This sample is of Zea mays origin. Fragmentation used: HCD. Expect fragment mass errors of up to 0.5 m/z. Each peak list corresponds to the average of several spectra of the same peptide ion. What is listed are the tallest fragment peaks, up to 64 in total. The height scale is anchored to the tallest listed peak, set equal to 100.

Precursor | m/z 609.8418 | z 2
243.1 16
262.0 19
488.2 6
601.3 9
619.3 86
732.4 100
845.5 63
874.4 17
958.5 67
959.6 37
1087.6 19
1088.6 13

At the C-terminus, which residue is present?
Lysine [K].

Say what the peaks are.
ion	m/z
y6	619.3
y7	732.4
y8	845.5
y9	958.5
y10	1087.6
b2-H2O	243.1
y9 13C	959.6
y10 13C	1088.6

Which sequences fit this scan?
MELLLSQLSGK
P(correct): 0.99
Other contenders: n/a